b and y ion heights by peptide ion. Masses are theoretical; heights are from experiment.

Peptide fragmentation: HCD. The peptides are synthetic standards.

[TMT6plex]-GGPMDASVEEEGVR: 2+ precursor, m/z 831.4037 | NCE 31
687.333  100 "b5+"
975.474  70 "y9+"
331.209  48 "y3+"
175.119  37 "y1+"
460.251  35 "y4+"
589.294  28 "y5+"
344.213  25 "b2+"
1073.513  19 "b9+"
287.192  18 "b1+"
845.402  16 "b7+"
944.471  15 "b8+"
758.370  13 "b6+"
1202.556  11 "b10+"
572.306  10 "b4+"
1331.599  8 "b11+"
904.437  7 "y8+"
1090.501  7 "y10+"
1318.594  7 "y12+"
718.337  6 "y6+"
817.405  6 "y7+"
1375.616  4 "y13+"
1388.620  4 "b12+"
274.187  3 "y2+"
1487.689  3 "b13+"
441.266  1 "b3+"
659.801  1 "y12++"

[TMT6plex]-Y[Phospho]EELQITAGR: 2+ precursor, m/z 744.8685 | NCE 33
972.428  100 "b5+"
175.119  88 "y1+"
731.285  76 "b3+"
404.225  70 "y4+"
844.369  67 "b4+"
758.452  54 "y7+"
517.309  42 "y5+"
473.200  41 "b1+"
303.178  40 "y3+"
1085.512  39 "b6+"
645.368  33 "y6+"
602.242  31 "b2+"
232.140  30 "y2+"
887.495  28 "y8+"
1016.537  25 "y9+"
1314.618  23 "b9+"

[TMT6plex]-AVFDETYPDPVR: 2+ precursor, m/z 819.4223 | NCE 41
371.240  100 "y3+"
175.119  42 "y1+"
301.207  34 "b1+"
662.371  25 "b4+"
400.276  19 "b2+"
791.414  14 "b5+"
892.461  8 "b6+"
547.344  6 "b3+"
976.473  5 "y8+"
847.431  3 "y7+"
274.187  2 "y2+"
583.320  2 "y5+"
1055.525  2 "b7+"
1267.604  2 "b9+"
746.383  1 "y6+"
1091.500  1 "y9+"
1238.569  1 "y10+"
1337.637  1 "y11+"

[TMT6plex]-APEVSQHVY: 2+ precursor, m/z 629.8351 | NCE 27
489.764  100 "b7++"
841.462  68 "b6+"
539.298  56 "b8++"
626.371  9 "b4+"
713.403  9 "b5+"
301.207  6 "b1+"
418.208  6 "y3+"
978.521  6 "b7+"
527.303  5 "b3+"
182.081  4 "y1+"
281.150  4 "y2+"
958.463  4 "y8+"

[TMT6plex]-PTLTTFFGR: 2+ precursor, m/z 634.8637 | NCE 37
175.119  100 "y1+"
743.450  57 "b5+"
890.518  55 "b6+"
1094.608  45 "b8+"
728.373  39 "y6+"
642.402  36 "b4+"
942.504  34 "y8+"
841.457  22 "y7+"
428.271  19 "b2+"
541.355  18 "b3+"
627.325  14 "y5+"
232.140  10 "y2+"

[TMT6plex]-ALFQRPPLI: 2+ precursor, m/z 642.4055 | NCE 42
439.292  100 "y4+"
561.360  67 "b3+"
414.291  61 "b2+"
301.207  49 "b1+"
342.239  30 "y3+"
689.418  28 "b4+"
870.520  27 "y7+"
423.263  26 "b5++"
983.604  23 "y8+"
595.393  7 "y5+"
723.451  7 "y6+"
845.519  6 "b5+"
471.790  5 "b6++"
245.186  4 "y2+"
520.316  4 "b7++"
576.858  4 "b8++"
132.102  1 "y1+"

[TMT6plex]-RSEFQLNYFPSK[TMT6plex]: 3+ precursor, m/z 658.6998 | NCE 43
560.361  100 "y3+"
439.240  67 "b5++"
552.804  64 "b7++"
376.276  55 "y1+"
463.308  53 "y2+"
495.782  22 "b6++"
301.677  18 "b3++"
877.473  15 "b5+"
280.684  14 "y3++"
707.429  12 "y4+"
1104.600  12 "b7+"
375.211  10 "b4++"
473.303  8 "b2+"
602.346  8 "b3+"
749.414  8 "b4+"
386.271  5 "b1+"
990.557  4 "b6+"
870.492  3 "y5+"
193.639  2 "b1++"
237.155  2 "b2++"
984.535  1 "y6+"

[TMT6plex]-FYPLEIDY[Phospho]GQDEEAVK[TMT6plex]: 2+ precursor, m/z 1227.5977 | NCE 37
377.239  100 "b1+"
540.302  81 "b2+"
376.276  79 "y1+"
879.481  30 "b5+"
546.381  26 "y3+"
475.344  24 "y2+"
804.466  23 "y5+"
750.439  16 "b4+"
1107.592  16 "b7+"
675.424  14 "y4+"
992.565  9 "b6+"
1104.573  9 "y8+"
919.493  8 "y6+"
1347.603  8 "y9+"
637.355  6 "b3+"
1047.552  3 "y7+"
1462.630  3 "y10+"
1350.622  2 "b8+"
1575.714  2 "y11+"
1704.757  2 "y12+"
1914.894  2 "y14+"

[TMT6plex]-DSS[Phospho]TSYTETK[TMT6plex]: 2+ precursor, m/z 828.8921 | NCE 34
345.197  100 "b1+"
477.323  58 "y2+"
376.276  49 "y1+"
1058.557  31 "y7+"
707.414  29 "y4+"
432.229  24 "b2+"
606.366  24 "y3+"
870.477  21 "y5+"
957.509  21 "y6+"

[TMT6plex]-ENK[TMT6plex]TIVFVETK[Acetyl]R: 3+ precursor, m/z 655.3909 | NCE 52
175.119  100 "y1+"
466.284  59 "b4++"
522.826  46 "b5++"
359.213  35 "b1+"
446.272  26 "y3+"
415.760  23 "b3++"
572.361  19 "b6++"
473.256  18 "b2+"
345.224  12 "y2+"
674.383  11 "y5+"
821.452  7 "y6+"
575.315  6 "y4+"
920.520  5 "y7+"
411.229  4 "y6++"
645.895  4 "b7++"
830.514  3 "b3+"
931.561  3 "b4+"
1033.604  3 "y8+"
1044.645  3 "b5+"
803.480  2 "y11++"
1134.652  2 "y9+"

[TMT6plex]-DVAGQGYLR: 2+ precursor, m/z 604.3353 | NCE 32
757.404  100 "b6+"
863.473  95 "y8+"
920.468  93 "b7+"
175.119  76 "y1+"
345.197  66 "b1+"
764.405  54 "y7+"
1033.552  38 "b8+"
700.383  37 "b5+"
515.303  32 "b3+"
444.266  30 "b2+"
572.324  27 "b4+"
693.368  25 "y6+"
508.288  9 "y4+"
636.346  5 "y5+"
288.203  4 "y2+"
451.266  3 "y3+"

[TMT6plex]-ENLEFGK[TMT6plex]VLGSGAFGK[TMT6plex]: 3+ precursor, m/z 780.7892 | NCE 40
852.478  100 "y7+"
638.869  89 "b7++"
715.382  87 "b4+"
473.256  71 "b2+"
965.562  69 "y8+"
433.297  67 "y2+"
359.213  62 "b1+"
580.366  53 "y3+"
688.403  46 "b8++"
586.340  39 "b3+"
708.424  39 "y5+"
376.276  38 "y1+"
795.456  36 "y6+"
1064.630  34 "y9+"
862.451  29 "b5+"
744.945  25 "b9++"
813.493  23 "y12++"
651.403  22 "y4+"
919.472  22 "b6+"
845.482  21 "b12++"
739.958  17 "y11++"
773.456  16 "b10++"
881.001  15 "b13++"
991.577  14 "y15++"
878.014  13 "y13++"
816.972  11 "b11++"
1276.730  11 "b7+"
711.448  7 "y10++"
934.556  7 "y14++"
954.535  5 "b14++"
1375.799  5 "b8+"
1478.910  5 "y11+"
1488.883  3 "b9+"
1625.978  2 "y12+"

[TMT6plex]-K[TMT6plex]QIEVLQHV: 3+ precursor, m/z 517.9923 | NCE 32
649.416  100 "b7++"
585.387  63 "b6++"
528.845  45 "b5++"
479.310  34 "b4++"
255.145  31 "y2+"
414.789  3 "b3++"
294.218  2 "b1++"
358.247  2 "b2++"
383.204  2 "y3+"
717.945  2 "b8++"
1169.766  2 "b6+"

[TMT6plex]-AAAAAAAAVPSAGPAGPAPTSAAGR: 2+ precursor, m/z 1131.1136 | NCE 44
514.319  100 "b4+"
443.282  93 "b3+"
585.356  91 "b5+"
372.244  80 "b2+"
656.393  80 "b6+"
727.430  69 "b7+"
301.207  63 "b1+"
798.467  33 "b8+"
1364.692  28 "y16+"
659.347  14 "y7+"
175.119  13 "y1+"
884.458  12 "y10+"
1109.570  10 "y13+"
461.247  9 "y5+"
827.437  9 "y9+"
1052.548  9 "y12+"
897.536  8 "b9+"
374.215  7 "y4+"
1180.607  5 "y14+"
1534.797  5 "y18+"
232.140  4 "y2+"
303.178  4 "y3+"
1463.760  4 "y17+"
730.384  3 "y8+"
955.496  3 "y11+"
1267.639  3 "y15+"
1605.834  3 "y19+"
1676.871  3 "y20+"
1747.909  3 "y21+"
562.294  2 "y6+"
1818.946  2 "y22+"
555.289  1 "y13++"